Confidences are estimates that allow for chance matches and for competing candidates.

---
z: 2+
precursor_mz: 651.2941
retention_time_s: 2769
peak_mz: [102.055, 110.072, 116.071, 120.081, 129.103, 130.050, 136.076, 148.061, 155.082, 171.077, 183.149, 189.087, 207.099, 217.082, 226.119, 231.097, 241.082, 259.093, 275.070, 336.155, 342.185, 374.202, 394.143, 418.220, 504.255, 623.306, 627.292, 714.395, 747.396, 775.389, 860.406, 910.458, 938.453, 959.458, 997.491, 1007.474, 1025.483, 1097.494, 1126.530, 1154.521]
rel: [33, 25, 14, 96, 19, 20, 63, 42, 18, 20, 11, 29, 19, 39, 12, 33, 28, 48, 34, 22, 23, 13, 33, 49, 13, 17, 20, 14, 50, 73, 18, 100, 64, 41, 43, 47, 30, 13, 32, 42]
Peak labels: 148.061 = y1 +E, 1097.494 = y9, 418.220 = b4, 775.389 = b7 +PPY, 938.453 = b8 +Y, 1025.483 = b9 +S, 1154.521 = b10 +E, 130.050 = y1-18, 259.093 = y2-18, 1007.474 = b9-18, 747.396 = a7, 910.458 = a8, 997.491 = a9, 1126.530 = a10, 189.087 = int SE-28, 217.082 = int SE, 102.055 = immonium E, 120.081 = immonium F, 136.076 = immonium Y
Rank 1: FGGRPPYYSEE
Conf.: 99%
Competing matches: none found
PTMs: none | Elemental formula: C60H80N14O19 | Intensity explained: 67% | Cleavages seen: 6 of 10 | Source protein: Enamelin (ENAM, Q9NRM1) | Protein's organism: Homo sapiens | Residues whose order the peaks leave open: F1-G2, G3-R4, P5-Y7

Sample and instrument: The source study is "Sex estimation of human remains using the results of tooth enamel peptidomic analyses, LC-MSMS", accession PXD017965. The sample derives from Homo sapiens. The study tests whether LC-MS/MS peptidomics of tooth enamel can estimate the sex of human remains by detecting X- and Y-chromosome amelogenin peptides. Teeth from 23 individuals of different archaeological age, preservation state and tooth generation (deciduous and permanent) were acid-etched and analysed. Two teeth were etched three times in succession; the others were etched once. Conditions of this sample: material: tooth enamel (archaeological remains). Was there a digestion step? No, the peptides were measured without protease treatment. Instrument | Q Exactive.